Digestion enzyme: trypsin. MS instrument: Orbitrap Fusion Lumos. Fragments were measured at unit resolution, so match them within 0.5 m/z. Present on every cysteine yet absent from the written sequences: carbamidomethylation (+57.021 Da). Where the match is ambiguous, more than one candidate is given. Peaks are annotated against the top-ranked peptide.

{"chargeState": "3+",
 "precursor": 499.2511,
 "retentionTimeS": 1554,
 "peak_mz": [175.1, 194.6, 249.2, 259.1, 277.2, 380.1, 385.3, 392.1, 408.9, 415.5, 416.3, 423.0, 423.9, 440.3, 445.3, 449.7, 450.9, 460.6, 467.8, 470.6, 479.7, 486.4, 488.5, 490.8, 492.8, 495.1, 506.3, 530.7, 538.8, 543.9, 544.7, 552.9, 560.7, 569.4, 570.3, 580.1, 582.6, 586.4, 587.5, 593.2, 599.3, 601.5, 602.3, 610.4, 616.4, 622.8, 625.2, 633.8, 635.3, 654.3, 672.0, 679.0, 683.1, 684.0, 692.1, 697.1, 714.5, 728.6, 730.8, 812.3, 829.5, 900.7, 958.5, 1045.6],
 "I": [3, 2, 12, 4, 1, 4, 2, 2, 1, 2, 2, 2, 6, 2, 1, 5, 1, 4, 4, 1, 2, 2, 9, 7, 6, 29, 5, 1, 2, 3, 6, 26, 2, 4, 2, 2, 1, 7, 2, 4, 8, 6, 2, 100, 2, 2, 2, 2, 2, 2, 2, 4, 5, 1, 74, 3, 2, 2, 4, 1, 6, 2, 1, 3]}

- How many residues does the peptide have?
  Number of residues: 12.

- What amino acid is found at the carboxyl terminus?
  Arginine, R.

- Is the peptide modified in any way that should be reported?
  None.

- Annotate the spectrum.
  175.1 [y_1+ +R], 616.4 [y_5+], 423.9 [y_7++ +TE], 488.5 [y_8++ +E], 552.9 [y_9++ +E], 610.4 [y_10++ +D], 692.1 [y_11++ +Y], 385.3 [y_3-NH3+], 599.3 [y_5-NH3+], 829.5 [y_7-NH3+], 259.1 [b_2-H2O+], 538.8 [b_9-H2O++], 249.2 [a_2+ or y_6+++]

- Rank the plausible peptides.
  LYDEETETLARR
Estimated confidence: confident, 99%

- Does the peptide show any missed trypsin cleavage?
  The number of missed sites is 1: after R11.

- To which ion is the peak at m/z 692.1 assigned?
  The peak at m/z 692.1 is y_11++: the last 11 residues (YDEETETLARR), charge 2+.

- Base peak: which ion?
  Assignment for m/z 610.4: y_10++, i.e. the last 10 residues (DEETETLARR), charge 2+.